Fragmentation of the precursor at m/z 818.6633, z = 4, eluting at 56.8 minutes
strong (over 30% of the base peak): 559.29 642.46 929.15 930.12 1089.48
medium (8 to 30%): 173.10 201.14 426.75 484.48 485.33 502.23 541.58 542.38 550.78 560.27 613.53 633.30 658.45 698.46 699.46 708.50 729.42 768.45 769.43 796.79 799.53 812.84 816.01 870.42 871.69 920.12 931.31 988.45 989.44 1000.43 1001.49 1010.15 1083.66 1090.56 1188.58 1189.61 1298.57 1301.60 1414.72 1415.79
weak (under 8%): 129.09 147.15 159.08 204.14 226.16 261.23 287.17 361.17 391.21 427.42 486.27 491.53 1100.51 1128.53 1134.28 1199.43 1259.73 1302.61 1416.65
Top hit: RVTAAEATAETGSGLPGAGSDLAVTGSDAVGPGSGGK
Est. probability: 90%
Mass error: +8.5 ppm; Intensity explained: 43%; Cleavages seen: 14 of 36; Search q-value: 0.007; Species: Mus musculus; Observed mass: 3270.624 Da; Order taken from the database: R1-A7, T8-E10, T11-L15, P16-L22, G26-D28, P32-S34
Fragment assignments:
147.15 → y1
204.14 → y2
261.23 → y3
485.33 → y6-NH3
502.23 → y6
559.29 → y7
560.27 → y7 M+1
658.45 → y8
699.46 → b7
708.50 → b15++
729.42 → y9
920.12 → y22-H2O++
929.15 → y22++
988.45 → y12
1000.43 → b10
1089.48 → y13
1090.56 → y13 M+1
1188.58 → y14
1259.73 → y15
1298.57 → b29-H2O++

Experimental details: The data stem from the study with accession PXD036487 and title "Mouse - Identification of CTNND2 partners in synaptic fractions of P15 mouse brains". The origin of the sample is Mus musculus. Recorded for this sample: strain: Swiss; material: brain synaptic membrane fraction; time: postnatal day 15. Protein cleavage by trypsin. These are HCD spectra acquired on Orbitrap Fusion. MS2 resolution: low (0.5 m/z tolerance).